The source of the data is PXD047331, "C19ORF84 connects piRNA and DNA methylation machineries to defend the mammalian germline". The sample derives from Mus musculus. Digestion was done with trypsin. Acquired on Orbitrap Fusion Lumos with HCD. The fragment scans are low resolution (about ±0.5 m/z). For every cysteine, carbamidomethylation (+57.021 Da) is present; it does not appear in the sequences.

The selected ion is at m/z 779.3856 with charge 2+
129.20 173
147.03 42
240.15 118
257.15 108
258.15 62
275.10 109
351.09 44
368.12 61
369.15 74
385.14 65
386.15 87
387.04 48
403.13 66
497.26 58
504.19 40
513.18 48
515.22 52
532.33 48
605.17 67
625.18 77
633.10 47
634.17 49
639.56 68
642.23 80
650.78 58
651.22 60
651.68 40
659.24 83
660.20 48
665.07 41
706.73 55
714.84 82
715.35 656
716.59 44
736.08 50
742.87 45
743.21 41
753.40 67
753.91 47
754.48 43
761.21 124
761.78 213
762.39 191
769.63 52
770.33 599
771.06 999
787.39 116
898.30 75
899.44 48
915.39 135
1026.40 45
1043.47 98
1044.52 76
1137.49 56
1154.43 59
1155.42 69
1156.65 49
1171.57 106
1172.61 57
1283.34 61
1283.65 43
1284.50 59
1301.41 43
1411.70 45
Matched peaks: y1 = 147.03, b2-H2O = 240.15, y2-H2O = 257.15, y2 = 275.10, b3-H2O = 369.15, y3-H2O = 385.14, y3-NH3 or b6^2 = 386.15, y3 = 403.13, b4-H2O = 497.26, y4-H2O = 513.18, b4 = 515.22, b5-H2O = 625.18, y5-NH3 or b10^2 = 642.23, y10^2 = 650.78, y5 = 659.24, y11^2 = 715.35, b6-H2O = 753.40, precursor-H2O^2 = 770.33, y6 = 787.39, y7-NH3 = 898.30, y7 = 915.39, y8-NH3 = 1026.40, y8 = 1043.47, y8 isotope = 1044.52, b9-H2O = 1137.49, y9-NH3 = 1154.43, b9 = 1155.42, y9 = 1171.57, y9 isotope = 1172.61
Interpretation: EKEQQQQQQQQK
Probability correct: 0.99
Modifications: none; Monoisotopic mass: 1556.7543 Da; Intensity explained: 51%; Source protein: ATP-binding cassette sub-family F member 1 (Abcf1, Q6P542); Protein positions: 61-72; Species: Mus musculus; Order not shown by the fragments: none